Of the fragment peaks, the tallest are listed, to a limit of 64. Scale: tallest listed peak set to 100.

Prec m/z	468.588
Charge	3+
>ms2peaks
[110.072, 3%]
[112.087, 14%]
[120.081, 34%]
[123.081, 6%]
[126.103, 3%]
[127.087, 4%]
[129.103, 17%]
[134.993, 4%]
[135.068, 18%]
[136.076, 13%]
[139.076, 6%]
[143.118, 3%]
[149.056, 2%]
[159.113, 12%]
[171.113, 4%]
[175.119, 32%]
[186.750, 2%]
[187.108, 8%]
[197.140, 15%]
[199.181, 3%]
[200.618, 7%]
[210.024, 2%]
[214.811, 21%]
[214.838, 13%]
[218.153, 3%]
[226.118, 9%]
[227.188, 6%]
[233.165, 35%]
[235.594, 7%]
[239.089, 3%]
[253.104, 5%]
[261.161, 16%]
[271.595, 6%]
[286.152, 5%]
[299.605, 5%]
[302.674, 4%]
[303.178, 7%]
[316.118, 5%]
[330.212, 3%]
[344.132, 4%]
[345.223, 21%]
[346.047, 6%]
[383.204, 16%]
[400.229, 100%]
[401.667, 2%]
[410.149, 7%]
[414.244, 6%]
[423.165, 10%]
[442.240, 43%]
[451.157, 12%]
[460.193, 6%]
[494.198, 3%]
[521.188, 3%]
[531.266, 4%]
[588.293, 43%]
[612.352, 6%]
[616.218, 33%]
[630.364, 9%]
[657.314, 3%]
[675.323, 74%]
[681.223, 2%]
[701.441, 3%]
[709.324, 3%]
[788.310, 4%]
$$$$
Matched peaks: y3+ 400.229, y6+ 675.323, y5+ 588.293, y1+ 175.119, y3-NH3+ 383.204, R-NH3 immonium 112.087, b6+ 630.364, y2+ 303.178, y3++ 200.618, b6-H2O+ 612.352, y2-NH3+ 286.152, y4+ 531.266, y6-H2O+ 657.314
Match: MKGLLSVSGMPQR, 99%
Monoisotopic mass: 1402.7425 Da | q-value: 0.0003 | Taxon: Brachypodium distachyon | Residues the ladder does not order: M1-S6

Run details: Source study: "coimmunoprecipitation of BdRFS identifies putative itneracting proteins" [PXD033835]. The sample analysed here came from Brachypodium distachyon. The sample: material: leaf; health: healthy; extract: co-immunoprecipitation eluate, in-gel trypsin digest. Digestion protease: trypsin. Spectra were acquired on Q Exactive HF. Fragment m/z values are singly charged equivalents where a charge could be assigned, and as recorded otherwise.